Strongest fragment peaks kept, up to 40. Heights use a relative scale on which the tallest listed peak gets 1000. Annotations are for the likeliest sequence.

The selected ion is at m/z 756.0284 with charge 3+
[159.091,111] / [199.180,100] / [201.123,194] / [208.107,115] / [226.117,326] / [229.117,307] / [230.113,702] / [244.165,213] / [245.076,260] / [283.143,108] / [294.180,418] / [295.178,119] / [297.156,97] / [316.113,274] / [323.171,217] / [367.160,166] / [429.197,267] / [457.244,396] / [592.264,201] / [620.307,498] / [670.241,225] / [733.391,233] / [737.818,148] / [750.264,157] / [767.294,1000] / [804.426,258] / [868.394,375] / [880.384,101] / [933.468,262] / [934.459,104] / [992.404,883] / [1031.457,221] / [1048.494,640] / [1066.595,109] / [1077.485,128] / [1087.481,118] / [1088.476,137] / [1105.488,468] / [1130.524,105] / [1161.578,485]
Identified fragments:
992.40  b11
1048.49  y8
620.31  y4
1161.58  y9
1105.49  b12
294.18  y2
457.24  y3
226.12  b3
229.12  DI internal
316.11  DEA internal
429.20  IDEA internal
933.47  y7
245.08  DE internal
804.43  y6
733.39  y5
323.17  b4
201.12  DI-CO internal
367.16  PPGD internal
1088.48  b12-H2O M+1
295.18  a4
1087.48  b12-H2O
208.11  b3-H2O
Leading candidate: GPAPPGDGNNDIIDEAIYYFK (99%)
Elemental formula: C103H148N24O34
Mass error: +1.9 ppm
Matched intensity: 63%
Backbone bonds with an ion: 11 of 20
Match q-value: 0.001

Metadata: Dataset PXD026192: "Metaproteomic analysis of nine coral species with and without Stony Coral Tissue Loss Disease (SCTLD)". Recorded for this sample: organism: Dichocoenia stokesii; material: coral nubbin (tissue with skeleton). Digestion of the proteins employed trypsin. Mass spectrometer: Orbitrap Fusion Lumos.